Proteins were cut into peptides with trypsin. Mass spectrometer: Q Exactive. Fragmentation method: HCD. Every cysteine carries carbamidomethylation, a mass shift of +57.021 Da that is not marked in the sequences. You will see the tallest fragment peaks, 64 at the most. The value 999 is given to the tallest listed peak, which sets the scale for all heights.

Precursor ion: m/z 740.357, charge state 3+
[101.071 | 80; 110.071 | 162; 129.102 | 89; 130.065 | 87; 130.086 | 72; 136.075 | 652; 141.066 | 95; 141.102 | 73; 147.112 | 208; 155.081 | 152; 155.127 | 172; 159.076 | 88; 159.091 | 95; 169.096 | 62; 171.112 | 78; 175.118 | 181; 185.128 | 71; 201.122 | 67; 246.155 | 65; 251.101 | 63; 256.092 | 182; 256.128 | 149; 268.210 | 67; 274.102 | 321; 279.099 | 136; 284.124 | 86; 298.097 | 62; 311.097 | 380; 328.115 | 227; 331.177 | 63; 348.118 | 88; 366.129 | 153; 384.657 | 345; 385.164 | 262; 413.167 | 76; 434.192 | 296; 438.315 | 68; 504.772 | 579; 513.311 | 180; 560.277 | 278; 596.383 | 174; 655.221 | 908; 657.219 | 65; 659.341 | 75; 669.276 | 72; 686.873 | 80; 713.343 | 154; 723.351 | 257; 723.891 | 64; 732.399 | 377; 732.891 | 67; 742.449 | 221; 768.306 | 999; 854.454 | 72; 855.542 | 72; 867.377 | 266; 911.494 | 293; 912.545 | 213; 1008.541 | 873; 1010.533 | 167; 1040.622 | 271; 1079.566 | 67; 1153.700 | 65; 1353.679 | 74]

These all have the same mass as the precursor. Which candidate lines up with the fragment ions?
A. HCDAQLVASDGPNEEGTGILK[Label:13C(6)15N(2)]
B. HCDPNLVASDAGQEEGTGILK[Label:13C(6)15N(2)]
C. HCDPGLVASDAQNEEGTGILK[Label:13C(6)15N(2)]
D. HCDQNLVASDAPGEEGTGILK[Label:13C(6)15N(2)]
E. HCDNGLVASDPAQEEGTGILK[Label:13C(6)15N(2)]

Best fit: D
b and y ions matched to peaks: 6 for A, 6 for B, 6 for C, 14 for D and 8 for E.

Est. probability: 0.99
Matched peaks:
Imm-Q 101.071
Imm-H 110.071
int AS-H2O 141.066
int AP-CO 141.102
int PG 155.081
y(1) 155.127
int AS 159.076
int AP 169.096
int VA 171.112
int ASD-H2O 256.092
y(2) 268.210
int ASD 274.102
int DAP 284.124
b(2) 298.097
b(5)^2 328.115
b(6)^2 384.657
int PGEE 413.167
b(7)^2 434.192
y(4) 438.315
y(10)^2 504.772
y(6) 596.383
b(5) 655.221
b(6) 768.306
b(7) 867.377
y(9) 911.494
y(10) 1008.541